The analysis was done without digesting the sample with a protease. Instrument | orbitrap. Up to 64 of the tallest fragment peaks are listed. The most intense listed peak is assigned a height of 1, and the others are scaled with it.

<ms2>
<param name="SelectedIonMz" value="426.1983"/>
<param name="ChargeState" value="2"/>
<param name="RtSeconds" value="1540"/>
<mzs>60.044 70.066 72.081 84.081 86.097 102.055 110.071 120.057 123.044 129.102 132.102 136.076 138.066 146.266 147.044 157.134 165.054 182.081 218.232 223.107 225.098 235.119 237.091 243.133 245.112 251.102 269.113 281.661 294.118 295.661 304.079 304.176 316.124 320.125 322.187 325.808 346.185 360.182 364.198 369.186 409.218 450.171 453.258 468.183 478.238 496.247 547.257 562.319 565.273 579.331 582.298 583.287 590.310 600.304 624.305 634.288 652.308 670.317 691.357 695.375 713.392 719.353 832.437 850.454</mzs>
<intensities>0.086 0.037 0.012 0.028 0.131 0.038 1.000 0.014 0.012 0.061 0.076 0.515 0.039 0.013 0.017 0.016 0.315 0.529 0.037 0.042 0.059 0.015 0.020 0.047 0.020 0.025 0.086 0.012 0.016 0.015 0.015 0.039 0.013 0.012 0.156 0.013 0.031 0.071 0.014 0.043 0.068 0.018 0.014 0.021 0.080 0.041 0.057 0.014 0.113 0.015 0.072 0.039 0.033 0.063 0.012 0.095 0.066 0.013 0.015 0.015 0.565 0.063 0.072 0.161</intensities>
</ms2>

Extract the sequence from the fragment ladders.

The precursor's neutral mass is 850.382 Da, given m/z 426.1983 and charge 2+.

We read the b series from the N-terminus, starting from a proton (1.007):
b 322.187: +321.180 = an unresolved gap
b 409.218: +87.031 = S
b 496.247: +87.029 = S
b 583.287: +87.040 = S
b 670.317: +87.030 = S
Last b -> MH+ - H2O (whole peptide): 163.06 = Y

What the steps support is [gap 321.180]SSSSY; they leave the rest open.

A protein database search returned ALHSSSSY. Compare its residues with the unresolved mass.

321.180 = ALH (calculated 321.180)
Whole peptide: calculated 850.382 Da, measured 850.382.

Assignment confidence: firm
Peak labels:
182.081 → y(1)
269.113 → y(2)
322.187 → b(3)
409.218 → b(4)
496.247 → b(5)
583.287 → b(6)
670.317 → b(7)
251.102 → y(2)-H2O
304.176 → b(3)-H2O
478.238 → b(5)-H2O
565.273 → b(6)-H2O
652.308 → b(7)-H2O
157.134 → a(2)
225.098 → internal HS
60.044 → S immonium
86.097 → L/I immonium
110.071 → H immonium
136.076 → Y immonium